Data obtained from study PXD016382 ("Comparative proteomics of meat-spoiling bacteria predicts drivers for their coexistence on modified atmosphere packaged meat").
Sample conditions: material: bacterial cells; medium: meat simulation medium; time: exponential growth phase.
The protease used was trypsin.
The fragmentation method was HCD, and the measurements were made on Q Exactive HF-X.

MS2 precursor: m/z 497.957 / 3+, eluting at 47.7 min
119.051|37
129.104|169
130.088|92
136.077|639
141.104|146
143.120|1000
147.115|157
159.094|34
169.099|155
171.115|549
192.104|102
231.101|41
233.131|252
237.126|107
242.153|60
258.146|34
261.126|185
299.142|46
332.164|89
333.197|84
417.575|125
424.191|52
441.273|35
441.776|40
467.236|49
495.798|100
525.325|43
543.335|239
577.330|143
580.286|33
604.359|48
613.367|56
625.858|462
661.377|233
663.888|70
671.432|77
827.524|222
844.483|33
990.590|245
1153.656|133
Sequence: AVAPYYGVKPLWK [99%]
Modified residues: none | Calculated mass: 1490.8286 Da | Share of listed intensity explained: 89% | Bond coverage: 9 of 12 | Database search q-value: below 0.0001 | Measured neutral mass: 1490.849 Da | Stretches of unproven order: A1-V2, G7-V8, P10-L11
Fragment ions:
119.051|37 = none
129.104|169 = y1-H2O
130.088|92 = y1-NH3
136.077|639 = immonium Y
141.104|146 = AP-CO internal
143.120|1000 = a2
147.115|157 = y1
159.094|34 = immonium W
169.099|155 = AP internal
171.115|549 = b2
192.104|102 = none
231.101|41 = none
233.131|252 = PY-CO internal
237.126|107 = none
242.153|60 = b3
258.146|34 = none
261.126|185 = PY internal
299.142|46 = none
332.164|89 = APY internal
333.197|84 = y2
417.575|125 = y10³⁺
424.191|52 = PYY internal
441.273|35 = none
441.776|40 = none
467.236|49 = none
495.798|100 = y8²⁺
525.325|43 = y4-H2O
543.335|239 = y4
577.330|143 = y9²⁺
580.286|33 = PYYGV internal
604.359|48 = none
613.367|56 = none
625.858|462 = y10²⁺
661.377|233 = y11²⁺
663.888|70 = none
671.432|77 = y5
827.524|222 = y7
844.483|33 = none
990.590|245 = y8
1153.656|133 = y9